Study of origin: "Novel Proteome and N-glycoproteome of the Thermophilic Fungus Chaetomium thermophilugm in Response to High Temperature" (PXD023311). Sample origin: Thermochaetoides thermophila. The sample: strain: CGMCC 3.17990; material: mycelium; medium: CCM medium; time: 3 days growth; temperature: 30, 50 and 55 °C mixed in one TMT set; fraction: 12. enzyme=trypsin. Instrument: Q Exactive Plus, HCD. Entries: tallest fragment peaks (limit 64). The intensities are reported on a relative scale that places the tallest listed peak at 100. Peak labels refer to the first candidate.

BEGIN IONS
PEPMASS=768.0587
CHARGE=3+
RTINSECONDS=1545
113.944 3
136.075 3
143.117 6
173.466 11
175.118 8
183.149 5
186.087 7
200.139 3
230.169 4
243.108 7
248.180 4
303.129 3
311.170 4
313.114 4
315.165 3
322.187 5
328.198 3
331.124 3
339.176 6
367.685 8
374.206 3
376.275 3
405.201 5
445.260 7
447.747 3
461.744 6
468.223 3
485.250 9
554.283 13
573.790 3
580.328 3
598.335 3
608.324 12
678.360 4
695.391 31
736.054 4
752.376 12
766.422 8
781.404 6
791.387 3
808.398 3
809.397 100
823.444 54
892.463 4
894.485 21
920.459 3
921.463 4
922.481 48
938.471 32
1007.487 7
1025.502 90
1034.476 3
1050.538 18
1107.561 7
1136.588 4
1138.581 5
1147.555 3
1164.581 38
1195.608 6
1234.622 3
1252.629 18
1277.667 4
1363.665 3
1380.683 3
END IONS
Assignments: y1 at 175.118; y2 at 322.187; y3 at 485.250; y4 at 598.335; y5 at 695.391; y6 at 766.422; y7 at 823.444; y8 at 938.471; y9 at 1025.502; y10 at 1138.581; y11 at 1195.608; y12 at 1252.629; y13 at 1380.683; b2 at 445.260; b3 at 608.324; b5 at 752.376; b6 at 809.397; b7 at 922.481; b8 at 1050.538; b9 at 1107.561; b10 at 1164.581; b11 at 1277.667; y3-NH3 at 468.223; y5-NH3 at 678.360; y9-H2O at 1007.487; y12-H2O at 1234.622; y13-NH3 at 1363.665; y18-H2O++ at 920.459; b6-H2O at 791.387; b10-NH3 at 1147.555; a3 at 580.328; a6 at 781.404; a7 at 894.485; a10 at 1136.588; QG internal at 186.087; QGG internal at 243.108; SGGI internal at 315.165; SN[+0.9840]GA internal at 331.124; PIY internal at 374.206; imm(Y) at 136.075; tag ion at 230.169
Putative peptide: [+229.1629]-TNYSGGIQGGISN[+0.9840]GAPIYFR
P(correct): 0.99
Lower-ranked matches: none close
Formula: C100[13C]4H157N26[15N]O32
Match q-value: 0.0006
From protein: Chorismate synthase (CTHT_0015480, G0S202)
Organism: Chaetomium thermophilum
Order taken from the database: T1-N2, S4-G5